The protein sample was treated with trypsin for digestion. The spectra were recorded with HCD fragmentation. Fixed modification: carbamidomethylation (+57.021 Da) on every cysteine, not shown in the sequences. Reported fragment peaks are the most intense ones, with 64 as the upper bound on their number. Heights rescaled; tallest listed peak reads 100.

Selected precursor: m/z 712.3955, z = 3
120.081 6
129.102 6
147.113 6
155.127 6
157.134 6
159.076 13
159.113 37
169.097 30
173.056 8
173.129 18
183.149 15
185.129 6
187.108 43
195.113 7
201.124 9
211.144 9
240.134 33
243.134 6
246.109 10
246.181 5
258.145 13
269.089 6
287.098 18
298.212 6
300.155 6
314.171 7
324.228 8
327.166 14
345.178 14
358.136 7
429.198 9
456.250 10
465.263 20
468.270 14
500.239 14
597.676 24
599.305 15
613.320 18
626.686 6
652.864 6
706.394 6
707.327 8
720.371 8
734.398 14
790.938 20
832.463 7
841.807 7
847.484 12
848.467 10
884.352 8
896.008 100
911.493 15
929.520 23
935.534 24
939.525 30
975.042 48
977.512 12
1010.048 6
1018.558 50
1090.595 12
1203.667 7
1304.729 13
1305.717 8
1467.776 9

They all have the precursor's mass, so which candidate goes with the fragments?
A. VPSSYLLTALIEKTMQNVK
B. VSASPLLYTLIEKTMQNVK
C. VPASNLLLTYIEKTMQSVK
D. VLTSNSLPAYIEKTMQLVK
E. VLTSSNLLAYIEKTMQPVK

VSASPLLYTLIEKTMQNVK (B).

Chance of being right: 99%
Annotated peaks: 129.102 [y1-H2O+] | 147.113 [y1+] | 159.076 [int SA] | 159.113 [a2+] | 169.097 [b2-H2O+] | 183.149 [int PL-CO] | 187.108 [b2+] | 211.144 [int PL] | 240.134 [b3-H2O+] | 243.134 [int IE] | 246.109 [int SAS] | 246.181 [y2+] | 258.145 [b3+] | 324.228 [int PLL] | 327.166 [b4-H2O+] | 345.178 [b4+] | 626.686 [y16+++] | 652.864 [y11++] | 706.394 [p-H2O+++] | 720.371 [y6+] | 734.398 [y12++] | 790.938 [y13++] | 847.484 [y14++] | 848.467 [y7+] | 896.008 [y15++] | 939.525 [y16++] | 975.042 [y17++] | 977.512 [y8+] | 1010.048 [y18-NH3++] | 1018.558 [y18++] | 1090.595 [y9+] | 1203.667 [y10+] | 1304.729 [y11+] | 1467.776 [y12+]